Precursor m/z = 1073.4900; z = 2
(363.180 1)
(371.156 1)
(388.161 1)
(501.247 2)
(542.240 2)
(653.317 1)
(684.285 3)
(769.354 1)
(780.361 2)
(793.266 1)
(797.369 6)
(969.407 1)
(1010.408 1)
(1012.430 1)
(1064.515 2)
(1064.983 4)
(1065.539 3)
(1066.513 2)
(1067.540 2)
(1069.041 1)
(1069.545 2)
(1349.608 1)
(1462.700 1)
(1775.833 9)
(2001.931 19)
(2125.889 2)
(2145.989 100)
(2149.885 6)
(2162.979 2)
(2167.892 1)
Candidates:
#1 GSPEPSEIN[+0.9840]GDNSTGLQVSEK [75%]
#2 GSPEPSEINGDN[+0.9840]STGLQVSEK [5%]
#3 none of these [20%]
The site of the modification is ambiguous.
Observed mass: 2144.965 Da
Interpreted peaks (best match):
mz,ion
2145.989,prec
2001.931,y19
1775.833,y17
797.369,b8
1064.983,prec-NH3^2
684.285,b7
371.156,b4
653.317,internal PEPSEI
969.407,b10
1462.700,y14
1349.608,y13

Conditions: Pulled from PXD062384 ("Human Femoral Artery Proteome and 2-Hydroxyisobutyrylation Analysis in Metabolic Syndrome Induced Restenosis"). Organism: Homo sapiens. The protease here was trypsin. The spectra were recorded on timsTOF Pro. Fragment m/z values are singly charged equivalents where a charge could be assigned, and as recorded otherwise.